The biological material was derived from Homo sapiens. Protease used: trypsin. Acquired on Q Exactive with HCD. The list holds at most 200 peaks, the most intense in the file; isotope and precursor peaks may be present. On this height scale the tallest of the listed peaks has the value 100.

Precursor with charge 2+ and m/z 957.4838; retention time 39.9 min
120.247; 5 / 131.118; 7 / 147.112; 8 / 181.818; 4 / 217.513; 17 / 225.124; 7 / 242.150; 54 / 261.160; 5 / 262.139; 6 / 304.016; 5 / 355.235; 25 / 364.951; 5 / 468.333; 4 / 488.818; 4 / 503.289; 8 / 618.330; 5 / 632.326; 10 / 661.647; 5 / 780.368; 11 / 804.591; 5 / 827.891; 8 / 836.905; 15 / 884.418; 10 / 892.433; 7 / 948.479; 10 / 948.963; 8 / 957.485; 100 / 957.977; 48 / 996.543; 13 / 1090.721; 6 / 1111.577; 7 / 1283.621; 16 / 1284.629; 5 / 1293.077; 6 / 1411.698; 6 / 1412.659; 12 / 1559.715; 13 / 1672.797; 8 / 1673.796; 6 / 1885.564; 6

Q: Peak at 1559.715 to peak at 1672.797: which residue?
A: Gap 113.082: leucine or isoleucine (L/I), residue mass 113.084.

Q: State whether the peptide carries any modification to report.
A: The answer is no.

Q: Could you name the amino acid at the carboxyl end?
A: It is lysine (K).

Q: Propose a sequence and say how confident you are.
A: LQLFEGDDHKVEQLDK [near certain, 99%]

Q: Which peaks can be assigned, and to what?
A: [(957.485, "parent++"), (242.150, "b2"), (355.235, "b3"), (1283.621, "y11"), (836.905, "y14++"), (996.543, "y8"), (1559.715, "y13"), (1412.659, "y12"), (780.368, "y13++"), (948.479, "parent-H2O++"), (632.326, "y5"), (884.418, "b15++"), (827.891, "y14-H2O++"), (948.963, "parent-NH3++"), (147.112, "y1"), (503.289, "y4"), (1672.797, "y14"), (1111.577, "y9"), (225.124, "b2-NH3"), (892.433, "y15-NH3++"), (1673.796, "y14 13C"), (1411.698, "b12"), (262.139, "y2"), (261.160, "LF internal"), (1284.629, "y11 13C")]